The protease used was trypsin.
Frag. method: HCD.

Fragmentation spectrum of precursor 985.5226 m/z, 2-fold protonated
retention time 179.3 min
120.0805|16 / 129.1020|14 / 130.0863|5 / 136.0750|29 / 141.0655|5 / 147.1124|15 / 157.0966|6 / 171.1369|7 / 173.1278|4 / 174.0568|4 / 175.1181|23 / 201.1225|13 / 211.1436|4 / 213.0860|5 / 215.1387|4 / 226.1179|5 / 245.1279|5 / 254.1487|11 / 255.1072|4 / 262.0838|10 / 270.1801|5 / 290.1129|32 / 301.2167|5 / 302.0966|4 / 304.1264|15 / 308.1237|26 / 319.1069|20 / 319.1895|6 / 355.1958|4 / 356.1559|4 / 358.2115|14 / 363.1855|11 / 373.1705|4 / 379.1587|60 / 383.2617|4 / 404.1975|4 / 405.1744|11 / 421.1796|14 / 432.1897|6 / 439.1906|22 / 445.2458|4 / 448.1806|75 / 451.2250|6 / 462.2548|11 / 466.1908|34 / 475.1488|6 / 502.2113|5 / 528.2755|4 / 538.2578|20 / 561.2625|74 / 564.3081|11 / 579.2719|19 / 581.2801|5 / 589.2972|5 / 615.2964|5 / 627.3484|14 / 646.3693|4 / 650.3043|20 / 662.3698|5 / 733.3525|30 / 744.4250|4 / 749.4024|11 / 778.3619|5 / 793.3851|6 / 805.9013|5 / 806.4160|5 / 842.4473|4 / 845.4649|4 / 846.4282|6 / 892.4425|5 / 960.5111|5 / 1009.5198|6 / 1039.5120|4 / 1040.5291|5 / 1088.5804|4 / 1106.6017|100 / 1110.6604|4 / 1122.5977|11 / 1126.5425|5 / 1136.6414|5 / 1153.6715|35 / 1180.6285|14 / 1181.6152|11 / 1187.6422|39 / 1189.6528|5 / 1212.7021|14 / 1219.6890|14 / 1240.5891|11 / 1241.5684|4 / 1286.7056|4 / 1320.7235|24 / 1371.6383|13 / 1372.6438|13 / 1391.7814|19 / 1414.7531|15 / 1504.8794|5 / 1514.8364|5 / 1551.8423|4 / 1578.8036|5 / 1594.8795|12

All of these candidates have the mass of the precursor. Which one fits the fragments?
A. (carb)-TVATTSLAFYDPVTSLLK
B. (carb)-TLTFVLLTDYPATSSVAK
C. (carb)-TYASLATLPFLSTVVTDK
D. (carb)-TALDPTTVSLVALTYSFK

Answer C: (carb)-TYASLATLPFLSTVVTDK. b and y ions matched: 2 for A, 1 for B, 14 for C and 1 for D.

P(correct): 0.99
Fragment matches:
120.08  imm F
129.10  y1-H2O
130.09  y1-NH3
136.08  imm Y
147.11  y1
173.13  SL-CO internal
201.12  SL internal
211.14  LP internal
215.14  TL internal
245.13  PF internal
290.11  b2-H2O
308.12  b2
358.21  LPF internal
363.19  y3
379.16  b3
445.25  PFLS internal
448.18  b4-H2O
462.25  y4
466.19  b4
561.26  b5-H2O
579.27  b5
650.30  b6
662.37  y6
733.35  b7-H2O
744.43  y14-NH3²⁺
749.40  y7
845.46  y8-NH3
846.43  b8-H2O
1088.58  y10-H2O
1106.60  y10
1219.69  y11
1320.72  y12
1391.78  y13